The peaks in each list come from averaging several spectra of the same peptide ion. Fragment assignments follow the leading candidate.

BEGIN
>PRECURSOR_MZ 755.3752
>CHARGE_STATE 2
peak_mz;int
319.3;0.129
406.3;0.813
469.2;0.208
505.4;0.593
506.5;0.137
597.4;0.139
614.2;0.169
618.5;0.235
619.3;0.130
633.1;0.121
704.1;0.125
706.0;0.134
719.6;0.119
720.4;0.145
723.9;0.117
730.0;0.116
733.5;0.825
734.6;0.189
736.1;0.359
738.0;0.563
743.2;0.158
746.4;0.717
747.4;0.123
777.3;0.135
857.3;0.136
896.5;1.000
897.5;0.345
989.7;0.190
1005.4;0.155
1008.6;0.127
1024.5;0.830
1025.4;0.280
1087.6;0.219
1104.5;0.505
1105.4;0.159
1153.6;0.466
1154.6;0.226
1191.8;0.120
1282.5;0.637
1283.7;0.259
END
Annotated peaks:
| m/z | ion |
|---|---|
| 319.3 | y3 |
| 406.3 | y4 |
| 469.2 | b4-17 |
| 505.4 | y5 |
| 506.5 | y5 13C |
| 597.4 | b5-17 |
| 614.2 | b5 |
| 618.5 | y6 |
| 733.5 | y7 |
| 734.6 | y7 13C |
| 746.4 | precursor-18^2+ |
| 777.3 | b6 |
| 896.5 | y8 |
| 897.5 | y8 13C |
| 1005.4 | b8 |
| 1024.5 | y9 |
| 1025.4 | y9 13C |
| 1087.6 | b9-17 |
| 1104.5 | b9 |
| 1105.4 | b9 13C |
| 1153.6 | y10 |
| 1154.6 | y10 13C |
| 1191.8 | b10 |
| 1282.5 | y11 |
| 1283.7 | y11 13C |
Peptide call: LNEEQYDIVSTAK
Conf.: very strong, 99%
Formula: C65H104N16O25
Cleavages seen: 9 of 12
From protein: Peroxide stress-activated histidine kinase mak2 (mak2, O14002)
Stretches of unproven order: L1-N2, T11-K13

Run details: Species: Schizosaccharomyces pombe. Spectra were acquired by CID fragmentation. Fragment masses are of low resolution, good to about 0.5 m/z.